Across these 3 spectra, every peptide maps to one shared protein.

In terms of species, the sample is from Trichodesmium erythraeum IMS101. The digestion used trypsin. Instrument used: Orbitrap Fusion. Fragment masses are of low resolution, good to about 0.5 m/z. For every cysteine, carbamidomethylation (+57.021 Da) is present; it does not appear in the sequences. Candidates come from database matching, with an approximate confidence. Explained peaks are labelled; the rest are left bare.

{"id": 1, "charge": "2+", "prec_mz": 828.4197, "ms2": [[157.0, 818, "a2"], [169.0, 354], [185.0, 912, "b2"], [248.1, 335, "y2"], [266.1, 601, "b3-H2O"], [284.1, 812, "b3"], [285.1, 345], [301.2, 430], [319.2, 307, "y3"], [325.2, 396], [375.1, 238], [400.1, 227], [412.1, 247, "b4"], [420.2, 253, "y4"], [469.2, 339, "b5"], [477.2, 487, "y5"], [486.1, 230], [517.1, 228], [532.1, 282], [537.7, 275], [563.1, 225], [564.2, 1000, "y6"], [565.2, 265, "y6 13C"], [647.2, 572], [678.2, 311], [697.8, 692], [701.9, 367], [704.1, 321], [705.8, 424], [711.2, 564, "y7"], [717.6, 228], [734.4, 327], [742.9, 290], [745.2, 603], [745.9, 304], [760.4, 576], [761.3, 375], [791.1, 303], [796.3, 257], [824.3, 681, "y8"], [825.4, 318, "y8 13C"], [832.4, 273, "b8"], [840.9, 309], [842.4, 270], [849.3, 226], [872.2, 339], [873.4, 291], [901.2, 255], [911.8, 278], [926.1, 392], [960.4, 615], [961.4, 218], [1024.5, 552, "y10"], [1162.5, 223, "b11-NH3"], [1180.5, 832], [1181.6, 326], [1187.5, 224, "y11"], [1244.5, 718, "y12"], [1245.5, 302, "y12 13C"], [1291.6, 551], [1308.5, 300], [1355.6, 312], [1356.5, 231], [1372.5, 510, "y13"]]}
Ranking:
- SPVQGYSLLM[Oxidation]SGTATK 0.99

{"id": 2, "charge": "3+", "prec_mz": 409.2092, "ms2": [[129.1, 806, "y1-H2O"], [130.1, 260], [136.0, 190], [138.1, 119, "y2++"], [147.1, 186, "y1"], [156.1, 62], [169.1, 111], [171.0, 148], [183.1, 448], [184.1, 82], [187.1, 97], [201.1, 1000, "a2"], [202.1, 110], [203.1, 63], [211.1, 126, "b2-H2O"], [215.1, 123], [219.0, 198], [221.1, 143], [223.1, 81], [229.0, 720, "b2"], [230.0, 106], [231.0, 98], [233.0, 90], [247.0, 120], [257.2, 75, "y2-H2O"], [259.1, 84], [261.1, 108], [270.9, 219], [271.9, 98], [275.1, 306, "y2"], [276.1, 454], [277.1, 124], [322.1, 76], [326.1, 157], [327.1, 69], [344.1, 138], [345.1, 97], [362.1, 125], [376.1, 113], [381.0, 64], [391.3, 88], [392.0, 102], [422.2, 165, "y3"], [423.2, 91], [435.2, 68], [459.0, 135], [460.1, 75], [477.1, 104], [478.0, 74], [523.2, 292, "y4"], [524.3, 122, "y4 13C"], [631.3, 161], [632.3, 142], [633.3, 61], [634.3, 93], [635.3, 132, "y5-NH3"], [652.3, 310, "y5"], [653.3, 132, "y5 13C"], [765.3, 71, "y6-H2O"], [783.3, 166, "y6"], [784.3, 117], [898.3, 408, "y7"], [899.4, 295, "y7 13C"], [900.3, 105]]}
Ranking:
- VEVDMETFKK 0.99

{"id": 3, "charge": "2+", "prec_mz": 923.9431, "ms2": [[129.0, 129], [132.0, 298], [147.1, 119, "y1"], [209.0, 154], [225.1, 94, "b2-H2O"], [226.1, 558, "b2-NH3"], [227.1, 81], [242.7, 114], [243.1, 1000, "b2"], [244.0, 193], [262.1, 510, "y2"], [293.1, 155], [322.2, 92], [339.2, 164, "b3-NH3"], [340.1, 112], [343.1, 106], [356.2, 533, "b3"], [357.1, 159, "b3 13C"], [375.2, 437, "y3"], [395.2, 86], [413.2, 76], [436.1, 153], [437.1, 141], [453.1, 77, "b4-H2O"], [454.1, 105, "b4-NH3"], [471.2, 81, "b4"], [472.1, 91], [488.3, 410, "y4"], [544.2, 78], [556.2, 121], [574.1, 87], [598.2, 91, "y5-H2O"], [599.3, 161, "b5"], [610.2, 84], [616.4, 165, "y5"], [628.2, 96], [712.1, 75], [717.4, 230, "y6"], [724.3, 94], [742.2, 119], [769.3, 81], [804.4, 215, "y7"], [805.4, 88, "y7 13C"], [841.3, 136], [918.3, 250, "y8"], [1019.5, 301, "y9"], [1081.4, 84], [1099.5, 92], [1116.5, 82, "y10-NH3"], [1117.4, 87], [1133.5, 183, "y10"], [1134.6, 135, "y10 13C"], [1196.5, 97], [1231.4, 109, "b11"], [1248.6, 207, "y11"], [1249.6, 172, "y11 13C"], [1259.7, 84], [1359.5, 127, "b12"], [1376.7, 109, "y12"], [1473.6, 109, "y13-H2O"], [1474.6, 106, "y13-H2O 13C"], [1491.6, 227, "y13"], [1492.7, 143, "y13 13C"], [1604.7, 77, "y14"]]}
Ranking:
- NQIDQDNTNSTQIIDK 0.99

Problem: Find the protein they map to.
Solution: DUF4382 domain-containing protein (Tery_2785, Q110V8).

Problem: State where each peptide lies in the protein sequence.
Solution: NQIDQDNTNSTQIIDK (29-44), SPVQGYSLLMSGTATK (151-166), VEVDMETFKK (245-254).

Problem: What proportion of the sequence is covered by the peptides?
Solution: Coverage by residue: 42 of 287 (15%).